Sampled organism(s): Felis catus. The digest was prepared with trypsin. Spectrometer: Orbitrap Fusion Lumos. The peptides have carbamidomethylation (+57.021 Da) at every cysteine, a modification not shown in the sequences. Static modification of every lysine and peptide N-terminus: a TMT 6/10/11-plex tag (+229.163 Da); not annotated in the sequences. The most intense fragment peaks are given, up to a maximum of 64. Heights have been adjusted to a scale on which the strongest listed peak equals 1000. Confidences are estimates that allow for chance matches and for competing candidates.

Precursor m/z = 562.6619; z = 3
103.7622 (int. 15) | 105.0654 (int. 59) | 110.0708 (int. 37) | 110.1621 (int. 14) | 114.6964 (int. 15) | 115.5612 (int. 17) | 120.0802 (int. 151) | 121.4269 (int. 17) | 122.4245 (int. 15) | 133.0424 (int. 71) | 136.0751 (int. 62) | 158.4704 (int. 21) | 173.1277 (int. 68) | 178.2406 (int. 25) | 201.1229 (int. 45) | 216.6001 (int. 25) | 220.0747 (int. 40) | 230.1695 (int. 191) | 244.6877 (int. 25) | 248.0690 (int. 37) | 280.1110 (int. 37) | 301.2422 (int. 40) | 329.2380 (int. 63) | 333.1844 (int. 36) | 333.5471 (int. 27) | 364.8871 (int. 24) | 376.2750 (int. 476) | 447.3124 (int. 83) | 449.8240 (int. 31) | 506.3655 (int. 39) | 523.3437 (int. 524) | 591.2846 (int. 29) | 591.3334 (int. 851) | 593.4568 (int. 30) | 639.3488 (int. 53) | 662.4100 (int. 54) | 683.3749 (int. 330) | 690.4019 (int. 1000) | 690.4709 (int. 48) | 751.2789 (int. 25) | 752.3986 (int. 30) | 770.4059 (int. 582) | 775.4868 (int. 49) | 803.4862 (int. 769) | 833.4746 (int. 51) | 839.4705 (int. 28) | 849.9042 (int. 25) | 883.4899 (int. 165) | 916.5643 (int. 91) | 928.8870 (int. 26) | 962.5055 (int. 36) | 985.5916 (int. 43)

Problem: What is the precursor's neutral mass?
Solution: The value is 1684.964 Da, the product of (m/z − 1.00728) and 3.

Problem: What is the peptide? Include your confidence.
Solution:
1) VFDVIISCFK (confidence 99%)

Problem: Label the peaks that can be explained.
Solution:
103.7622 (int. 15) unknown | 105.0654 (int. 59) unknown | 110.0708 (int. 37) unknown | 110.1621 (int. 14) unknown | 114.6964 (int. 15) unknown | 115.5612 (int. 17) unknown | 120.0802 (int. 151) imm F | 121.4269 (int. 17) unknown | 122.4245 (int. 15) unknown | 133.0424 (int. 71) imm C(cam) | 136.0751 (int. 62) unknown | 158.4704 (int. 21) unknown | 173.1277 (int. 68) internal-IS-28 | 178.2406 (int. 25) unknown | 201.1229 (int. 45) internal-IS | 216.6001 (int. 25) unknown | 220.0747 (int. 40) internal-SC-28 | 230.1695 (int. 191) intact tag | 244.6877 (int. 25) unknown | 248.0690 (int. 37) internal-SC | 280.1110 (int. 37) unknown | 301.2422 (int. 40) a1 | 329.2380 (int. 63) b1 | 333.1844 (int. 36) unknown | 333.5471 (int. 27) unknown | 364.8871 (int. 24) unknown | 376.2750 (int. 476) y1 | 447.3124 (int. 83) unknown | 449.8240 (int. 31) unknown | 506.3655 (int. 39) unknown | 523.3437 (int. 524) y2 | 591.2846 (int. 29) unknown | 591.3334 (int. 851) b3 | 593.4568 (int. 30) unknown | 639.3488 (int. 53) unknown | 662.4100 (int. 54) a4 | 683.3749 (int. 330) y3 | 690.4019 (int. 1000) b4 | 690.4709 (int. 48) unknown | 751.2789 (int. 25) unknown | 752.3986 (int. 30) y4-18 | 770.4059 (int. 582) y4 | 775.4868 (int. 49) a5 | 803.4862 (int. 769) b5 | 833.4746 (int. 51) unknown | 839.4705 (int. 28) unknown | 849.9042 (int. 25) unknown | 883.4899 (int. 165) y5 | 916.5643 (int. 91) b6 | 928.8870 (int. 26) unknown | 962.5055 (int. 36) unknown | 985.5916 (int. 43) b7-18